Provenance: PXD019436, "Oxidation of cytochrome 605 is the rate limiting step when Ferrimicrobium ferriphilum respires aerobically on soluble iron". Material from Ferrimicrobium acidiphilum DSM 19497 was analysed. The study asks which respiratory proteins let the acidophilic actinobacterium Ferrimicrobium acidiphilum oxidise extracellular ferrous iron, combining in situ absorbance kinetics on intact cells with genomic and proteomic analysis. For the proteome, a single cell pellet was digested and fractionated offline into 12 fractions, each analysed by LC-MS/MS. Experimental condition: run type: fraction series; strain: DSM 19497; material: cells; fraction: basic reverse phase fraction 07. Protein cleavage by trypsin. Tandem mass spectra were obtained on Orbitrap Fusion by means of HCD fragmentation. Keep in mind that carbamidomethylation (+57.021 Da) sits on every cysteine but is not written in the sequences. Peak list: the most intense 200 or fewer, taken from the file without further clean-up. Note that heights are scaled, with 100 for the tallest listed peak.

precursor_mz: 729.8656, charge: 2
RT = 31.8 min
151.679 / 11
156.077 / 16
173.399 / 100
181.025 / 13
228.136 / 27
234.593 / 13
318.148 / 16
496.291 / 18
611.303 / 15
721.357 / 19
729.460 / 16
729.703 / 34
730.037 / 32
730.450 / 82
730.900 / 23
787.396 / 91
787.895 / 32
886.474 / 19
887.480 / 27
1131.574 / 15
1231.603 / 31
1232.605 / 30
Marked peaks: [(156.077, "y1+"), (496.291, "y4+"), (886.474, "y7+"), (1231.603, "y10+"), (228.136, "b2+"), (721.357, "precursor-NH3++"), (1232.605, "y10+ iso1")]
Possible peptides:
1. LNTDEVQYIVQH, fairly confident, 90%
PTMs: none
Formula: C64H99N17O22
Monoisotopic mass: 1457.7151 Da
Matched intensity: 24%
Bonds covered: 4 of 11
Species: Ferrimicrobium acidiphilum
Precursor neutral mass: 1457.717 Da
Peptide ends: one end was not made by the enzyme
Order taken from the database: L1-N2, T3-E5, V6-Y8, I9-Q11